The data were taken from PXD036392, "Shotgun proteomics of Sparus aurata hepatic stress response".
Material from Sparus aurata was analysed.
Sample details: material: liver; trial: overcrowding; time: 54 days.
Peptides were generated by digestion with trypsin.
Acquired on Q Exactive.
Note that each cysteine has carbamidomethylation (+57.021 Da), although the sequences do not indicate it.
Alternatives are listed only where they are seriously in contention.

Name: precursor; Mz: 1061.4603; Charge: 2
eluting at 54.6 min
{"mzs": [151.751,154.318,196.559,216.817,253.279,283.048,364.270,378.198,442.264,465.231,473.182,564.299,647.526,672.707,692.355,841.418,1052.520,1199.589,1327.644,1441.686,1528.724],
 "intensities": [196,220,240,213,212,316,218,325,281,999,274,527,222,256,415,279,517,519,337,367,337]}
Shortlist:
1. GGSM(+15.99)GMGSGGGAFSSSVQVSSSGK (tentative, 45%)
2. GGSMGM(+15.99)GSGGGAFSSSVQVSSSGK (tentative, 45%)
The peaks do not settle the modification site.
From protein: Keratin 18a, tandem duplicate 1 (LOC115585319, A0A671U6B7) | Position in protein: 50-73 | Protein's organism: Sparus aurata
Annotated peaks (top candidate):
- y4, 378.198
- y5, 465.231
- b6-CH4SO, 473.182
- y6, 564.299
- y7, 692.355
- y11, 1052.520
- y12, 1199.589
- y14, 1327.644
- y16, 1441.686
- y17, 1528.724